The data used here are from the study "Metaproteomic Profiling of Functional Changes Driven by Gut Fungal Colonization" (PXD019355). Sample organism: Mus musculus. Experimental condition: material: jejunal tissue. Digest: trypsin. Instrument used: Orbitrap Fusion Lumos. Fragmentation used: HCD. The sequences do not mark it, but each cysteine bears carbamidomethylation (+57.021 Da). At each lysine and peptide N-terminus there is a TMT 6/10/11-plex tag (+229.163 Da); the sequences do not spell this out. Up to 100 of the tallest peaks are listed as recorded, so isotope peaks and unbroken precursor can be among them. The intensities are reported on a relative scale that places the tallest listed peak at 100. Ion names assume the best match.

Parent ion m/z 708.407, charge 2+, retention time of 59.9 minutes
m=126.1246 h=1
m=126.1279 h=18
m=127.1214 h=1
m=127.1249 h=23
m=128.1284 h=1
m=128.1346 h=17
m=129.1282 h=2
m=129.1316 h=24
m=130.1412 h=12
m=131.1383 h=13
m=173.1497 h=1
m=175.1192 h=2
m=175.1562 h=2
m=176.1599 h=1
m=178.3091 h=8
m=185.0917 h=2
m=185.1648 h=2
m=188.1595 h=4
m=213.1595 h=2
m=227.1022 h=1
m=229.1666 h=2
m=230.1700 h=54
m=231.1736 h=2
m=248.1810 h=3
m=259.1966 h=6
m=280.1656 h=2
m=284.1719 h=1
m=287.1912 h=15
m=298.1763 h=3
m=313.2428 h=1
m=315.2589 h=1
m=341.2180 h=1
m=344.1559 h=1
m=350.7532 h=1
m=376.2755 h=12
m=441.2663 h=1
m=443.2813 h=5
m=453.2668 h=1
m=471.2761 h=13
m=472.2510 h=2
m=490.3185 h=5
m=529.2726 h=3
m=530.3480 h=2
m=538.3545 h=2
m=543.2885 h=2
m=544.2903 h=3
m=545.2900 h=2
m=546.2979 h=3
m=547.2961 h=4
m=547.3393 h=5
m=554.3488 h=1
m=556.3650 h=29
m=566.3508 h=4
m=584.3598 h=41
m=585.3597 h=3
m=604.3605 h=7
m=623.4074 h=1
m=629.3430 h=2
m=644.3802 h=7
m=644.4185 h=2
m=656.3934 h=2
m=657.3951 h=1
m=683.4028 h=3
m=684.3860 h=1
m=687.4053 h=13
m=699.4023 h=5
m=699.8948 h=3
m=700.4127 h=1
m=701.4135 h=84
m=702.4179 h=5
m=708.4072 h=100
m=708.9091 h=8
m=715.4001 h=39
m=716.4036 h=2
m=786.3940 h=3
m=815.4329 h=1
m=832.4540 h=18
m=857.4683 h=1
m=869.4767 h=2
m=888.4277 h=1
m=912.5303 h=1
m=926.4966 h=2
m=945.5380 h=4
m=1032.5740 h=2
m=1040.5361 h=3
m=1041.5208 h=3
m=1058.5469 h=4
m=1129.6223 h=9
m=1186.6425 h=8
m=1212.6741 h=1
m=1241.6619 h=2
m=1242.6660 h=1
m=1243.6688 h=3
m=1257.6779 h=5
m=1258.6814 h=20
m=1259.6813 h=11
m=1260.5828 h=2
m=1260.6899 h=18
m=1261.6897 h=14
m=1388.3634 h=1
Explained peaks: 376.2755: y1 +K; 490.3185: y2 +N; 547.3393: y3 +G; 604.3605: y4 +G; 701.4135: y5 +P; 832.4540: y6 +M; 945.5380: y7 +L; 1032.5740: y8 +S; 1129.6223: y9 +P; 287.1912: b1 +G; 471.2761: b3 +PS; 584.3598: b4 +L; 715.4001: b5 +M; 869.4767: b7 +PG; 926.4966: b8 +G; 1040.5361: b9 +N; 684.3860: y5-NH3; 815.4329: y6-NH3; 453.2668: b3-H2O; 566.3508: b4-H2O; 259.1966: a1; 443.2813: a3; 556.3650: a4; 687.4053: a5; 699.4023: p-H2O++; 699.8948: p-NH3++; 708.4072: p++; 185.0917: PS internal; 280.1656: PSL-H2O internal; 298.1763: PSL internal; 230.1700: whole tag; 126.1246: reporter ion; 126.1279: reporter ion; 127.1214: reporter ion; 127.1249: reporter ion; 128.1284: reporter ion; 128.1346: reporter ion; 129.1282: reporter ion; 129.1316: reporter ion; 130.1412: reporter ion; 131.1383: reporter ion; 231.1736: whole tag iso1; 585.3597: b4 iso1; 702.4179: y5 iso1; 708.9091: p++ iso1; 716.4036: b5 iso1
Match: GPSLMPGGNK
Match confidence: 99%
Molecular formula: C56[13C]8H108N14[15N]2O17S; Matched intensity: 77%; Backbone bonds with an ion: 9 of 9; Precursor neutral mass: 1414.799 Da; Stretches of unproven order: none